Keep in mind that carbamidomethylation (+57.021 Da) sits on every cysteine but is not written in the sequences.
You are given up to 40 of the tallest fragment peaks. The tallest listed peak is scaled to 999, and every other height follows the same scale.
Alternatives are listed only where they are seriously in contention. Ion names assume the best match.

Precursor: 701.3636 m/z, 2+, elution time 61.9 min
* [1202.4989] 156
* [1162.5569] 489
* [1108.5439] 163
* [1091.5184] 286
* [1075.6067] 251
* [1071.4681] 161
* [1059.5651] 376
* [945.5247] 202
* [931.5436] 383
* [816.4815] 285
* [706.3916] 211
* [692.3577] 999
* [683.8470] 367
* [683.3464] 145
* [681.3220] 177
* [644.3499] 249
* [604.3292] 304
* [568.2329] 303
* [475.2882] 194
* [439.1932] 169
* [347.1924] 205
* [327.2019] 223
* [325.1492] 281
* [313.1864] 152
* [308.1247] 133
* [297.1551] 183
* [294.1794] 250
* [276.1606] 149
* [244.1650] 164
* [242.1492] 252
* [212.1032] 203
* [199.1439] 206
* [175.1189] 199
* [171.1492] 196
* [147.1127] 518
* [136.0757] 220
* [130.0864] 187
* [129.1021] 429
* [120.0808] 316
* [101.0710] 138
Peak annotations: 147.1127 -> y1 | 294.1794 -> y2 | 706.3916 -> y6 | 931.5436 -> y8 | 1075.6067 -> y10 | 644.3499 -> y12++ | 212.1032 -> b2 | 568.2329 -> b6 | 1108.5439 -> b11 | 129.1021 -> y1-H2O | 130.0864 -> y1-NH3 | 1091.5184 -> b11-NH3 | 692.3577 -> prec-H2O++ | 313.1864 -> int(SPK) | 120.0808 -> F immonium
Match: NPDGSPKPMLAFK [0.99]
PTMs: none
Formula: C63H100N16O18S
Calculated mass: 1400.7122 Da
Precursor error: +0.3 ppm
Explained intensity: 47%
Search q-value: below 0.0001
Precursor neutral mass: 1400.713 Da

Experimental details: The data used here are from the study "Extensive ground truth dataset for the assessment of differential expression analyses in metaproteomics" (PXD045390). Protein digestion was performed with trypsin. Tandem mass spectra were obtained on Orbitrap Exploris 480 by means of HCD fragmentation.